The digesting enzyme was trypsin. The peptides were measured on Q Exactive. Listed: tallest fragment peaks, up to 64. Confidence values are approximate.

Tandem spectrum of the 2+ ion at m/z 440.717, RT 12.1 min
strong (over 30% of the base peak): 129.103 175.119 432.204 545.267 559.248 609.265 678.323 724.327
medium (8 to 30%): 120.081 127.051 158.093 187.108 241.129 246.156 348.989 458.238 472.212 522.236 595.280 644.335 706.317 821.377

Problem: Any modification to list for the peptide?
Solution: No, none to report.

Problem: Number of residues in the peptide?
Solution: Number of residues: 7.

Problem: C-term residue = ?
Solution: R, that is, arginine.

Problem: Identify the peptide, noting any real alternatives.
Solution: REEGSFR
Conf.: confident, 99%
Also possible: -

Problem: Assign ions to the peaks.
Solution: Imm-F 120.081 | y1-NH3 158.093 | y1 175.119 | precursor-NH3²⁺ 432.204 | b4 472.212 | b5 559.248 | y5 595.280 | a6 678.323 | b6 706.317 | y6 724.327

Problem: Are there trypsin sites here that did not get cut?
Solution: Total missed: 1 (after R1).

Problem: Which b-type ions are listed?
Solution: b4, b5 and b6.

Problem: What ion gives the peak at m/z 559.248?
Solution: The ion at m/z 559.248 is b5, corresponding to the first 5 residues (REEGS), charge 1+.

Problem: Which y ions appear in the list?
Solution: y1, y5 and y6.